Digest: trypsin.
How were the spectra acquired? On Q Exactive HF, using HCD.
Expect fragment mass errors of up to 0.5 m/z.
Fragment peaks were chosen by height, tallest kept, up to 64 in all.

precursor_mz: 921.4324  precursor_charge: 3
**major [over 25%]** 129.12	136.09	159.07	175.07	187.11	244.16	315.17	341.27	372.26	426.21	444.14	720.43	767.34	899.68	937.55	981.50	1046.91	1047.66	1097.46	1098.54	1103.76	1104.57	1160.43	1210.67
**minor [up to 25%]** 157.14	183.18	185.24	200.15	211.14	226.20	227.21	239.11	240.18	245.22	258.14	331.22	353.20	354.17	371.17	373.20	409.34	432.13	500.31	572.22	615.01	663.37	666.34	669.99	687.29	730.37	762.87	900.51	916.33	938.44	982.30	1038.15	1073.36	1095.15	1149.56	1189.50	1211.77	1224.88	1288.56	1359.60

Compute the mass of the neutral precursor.
From (m/z − 1.00728) × 3 we get 2761.275 Da.

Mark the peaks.
y3 (315.17) | y4 (372.26) | y5 (500.31) | y7 (730.37) | y8 (916.33) | y10 (1189.50) | y11 (1288.56) | y12 (1359.60) | y16 2+ (899.68) | y20 2+ (1160.43) | b20 2+ (1224.88) | y2-H2O (200.15) | y4-H2O (354.17) | b2-H2O (239.11) | b2-NH3 (240.18) | b3-NH3 (426.21) | b4-H2O (572.22) | b5-H2O (687.29) | b9-H2O (1149.56) | y1-H2O or b2 2+ (129.12) | imm(W) (159.07)

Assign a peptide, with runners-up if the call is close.
QQWFDLFSDVHAVC[+57.0215]LWDDKGPAK (confidence 99%)

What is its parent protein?
Cullin-5 (CUL5, Q93034), residues 38 to 60.

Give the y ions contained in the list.
y3, y4, y5, y7, y8, y10, y11, y12, y16 and y20.

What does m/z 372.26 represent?
At m/z 372.26 the ion is y4, which denotes the last 4 residues (GPAK), charge 1+.